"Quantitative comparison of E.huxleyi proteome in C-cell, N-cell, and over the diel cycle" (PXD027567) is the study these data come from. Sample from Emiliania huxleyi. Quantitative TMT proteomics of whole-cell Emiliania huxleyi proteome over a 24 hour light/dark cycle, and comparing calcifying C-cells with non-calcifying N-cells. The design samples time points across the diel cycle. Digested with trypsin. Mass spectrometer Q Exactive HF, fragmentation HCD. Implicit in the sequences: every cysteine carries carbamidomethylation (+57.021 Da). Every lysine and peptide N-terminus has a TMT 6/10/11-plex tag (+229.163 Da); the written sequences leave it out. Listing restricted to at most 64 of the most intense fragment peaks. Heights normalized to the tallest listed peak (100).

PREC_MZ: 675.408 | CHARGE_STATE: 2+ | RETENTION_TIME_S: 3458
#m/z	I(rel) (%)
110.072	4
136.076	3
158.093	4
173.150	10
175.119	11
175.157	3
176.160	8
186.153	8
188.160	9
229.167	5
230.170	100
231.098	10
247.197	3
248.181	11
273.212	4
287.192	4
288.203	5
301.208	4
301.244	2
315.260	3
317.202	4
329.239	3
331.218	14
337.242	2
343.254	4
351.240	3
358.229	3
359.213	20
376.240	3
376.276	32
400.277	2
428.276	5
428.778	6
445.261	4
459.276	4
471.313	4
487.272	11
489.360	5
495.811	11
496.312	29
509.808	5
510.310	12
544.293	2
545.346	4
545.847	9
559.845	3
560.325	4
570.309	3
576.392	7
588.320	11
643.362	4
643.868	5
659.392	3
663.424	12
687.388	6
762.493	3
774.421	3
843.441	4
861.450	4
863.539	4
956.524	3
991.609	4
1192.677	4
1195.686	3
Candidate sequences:
1. EQTVSSIK [0.99]
PTMs: only the fixed ones
Elemental formula: C53[13C]8H106N12[15N]2O19
Share of listed intensity explained: 51%
Cleavages seen: 7 of 7
Measured neutral mass: 1348.801 Da
Residues the ladder does not order: none
Fragment ions:
intact tag: 230.17
a1: 331.22
b1: 359.21
y1: 376.28
a2: 459.28
b2: 487.27
y2: 489.36
a3: 560.33
b3-H2O: 570.31
y3: 576.39
b3: 588.32
a4: 659.39
y4: 663.42
b4: 687.39
y5: 762.49
b5: 774.42
b6-H2O: 843.44
b6: 861.45
y6: 863.54
b7-H2O: 956.52